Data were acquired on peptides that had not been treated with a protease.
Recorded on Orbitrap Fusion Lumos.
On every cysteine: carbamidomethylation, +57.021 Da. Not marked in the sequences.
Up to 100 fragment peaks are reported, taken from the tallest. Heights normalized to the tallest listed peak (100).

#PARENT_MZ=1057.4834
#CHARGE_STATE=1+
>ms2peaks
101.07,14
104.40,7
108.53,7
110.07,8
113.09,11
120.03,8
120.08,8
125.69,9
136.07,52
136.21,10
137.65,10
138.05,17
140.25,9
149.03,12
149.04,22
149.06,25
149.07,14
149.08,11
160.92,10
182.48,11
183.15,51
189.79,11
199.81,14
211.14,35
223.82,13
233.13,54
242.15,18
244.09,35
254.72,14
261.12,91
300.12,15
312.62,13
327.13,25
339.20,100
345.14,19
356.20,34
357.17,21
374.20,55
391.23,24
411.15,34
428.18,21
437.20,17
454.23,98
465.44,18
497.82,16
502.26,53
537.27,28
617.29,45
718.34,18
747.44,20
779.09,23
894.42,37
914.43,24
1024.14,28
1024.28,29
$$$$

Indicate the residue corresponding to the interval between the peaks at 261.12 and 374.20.
It works out to 113.08, which fits leucine or isoleucine (L/I) (residue mass 113.08).

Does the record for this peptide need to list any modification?
No, none to report.

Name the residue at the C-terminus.
Tyrosine, Y.

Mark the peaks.
| m/z | ion |
|---|---|
| 339.20 | internal PLQ |
| 454.23 | internal PLQD |
| 261.12 | b2 |
| 374.20 | b3 |
| 233.13 | a2 |
| 502.26 | b4 |
| 136.07 | Imm-Y |
| 617.29 | b5 |
| 894.42 | y8 |
| 327.13 | internal QDT-H2O |
| 357.17 | internal LQD |
| 345.14 | internal QDT |
| 718.34 | b6 |
| 101.07 | Imm-Q |

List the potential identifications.
YPLQDTTGY
Assignment confidence: very strong, 99%

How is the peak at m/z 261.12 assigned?
The ion at m/z 261.12 is b2, corresponding to the first 2 residues (YP), charge 1+.

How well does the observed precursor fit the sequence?
Taking 1057.4837 as the calculated m/z, the error equals -0.3 ppm.

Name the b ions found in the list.
b2, b3, b4, b5 and b6.